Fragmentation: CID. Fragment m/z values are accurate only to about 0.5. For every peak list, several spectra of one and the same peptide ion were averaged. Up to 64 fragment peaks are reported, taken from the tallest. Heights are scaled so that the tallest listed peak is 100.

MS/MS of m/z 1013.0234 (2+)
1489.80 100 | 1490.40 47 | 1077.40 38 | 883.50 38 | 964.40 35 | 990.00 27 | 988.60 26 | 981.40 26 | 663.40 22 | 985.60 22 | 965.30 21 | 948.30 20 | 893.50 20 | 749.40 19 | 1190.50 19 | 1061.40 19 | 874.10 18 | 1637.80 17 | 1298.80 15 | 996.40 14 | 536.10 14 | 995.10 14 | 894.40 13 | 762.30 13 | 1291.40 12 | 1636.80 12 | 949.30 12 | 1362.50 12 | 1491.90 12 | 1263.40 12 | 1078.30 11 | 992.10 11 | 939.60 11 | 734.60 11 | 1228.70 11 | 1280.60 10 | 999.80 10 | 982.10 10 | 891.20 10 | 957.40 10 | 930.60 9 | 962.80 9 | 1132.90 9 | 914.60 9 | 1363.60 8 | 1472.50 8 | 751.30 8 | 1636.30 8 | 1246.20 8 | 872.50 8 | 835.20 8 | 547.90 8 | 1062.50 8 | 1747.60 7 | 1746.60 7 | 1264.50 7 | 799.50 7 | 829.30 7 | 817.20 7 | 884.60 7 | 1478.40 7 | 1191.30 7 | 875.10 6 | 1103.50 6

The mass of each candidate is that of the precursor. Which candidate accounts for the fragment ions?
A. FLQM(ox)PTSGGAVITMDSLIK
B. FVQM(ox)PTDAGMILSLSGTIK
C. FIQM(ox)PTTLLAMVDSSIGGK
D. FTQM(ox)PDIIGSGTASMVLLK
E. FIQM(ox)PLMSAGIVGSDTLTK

Candidate C. Matched fragment ions of the b and y series: 6 for A, 4 for B, 19 for C, 4 for D and 6 for E.

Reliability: 0.99
Matched peaks: 1489.80 -> y15+, 1077.40 -> y11+, 964.40 -> y10+, 663.40 -> y7+, 965.30 -> y10+ iso1, 948.30 -> b8+, 893.50 -> y9+, 1190.50 -> y12+, 1061.40 -> b9+, 536.10 -> b4+, 894.40 -> y9+ iso1, 762.30 -> y8+, 1291.40 -> y13+, 1636.80 -> y16+, 949.30 -> b8+ iso1, 1362.50 -> b12+, 1263.40 -> b11+, 1078.30 -> y11+ iso1, 939.60 -> y18++, 1363.60 -> b12+ iso1, 835.20 -> b7+, 1062.50 -> b9+ iso1, 1264.50 -> b11+ iso1, 817.20 -> b7-H2O+, 1191.30 -> y12+ iso1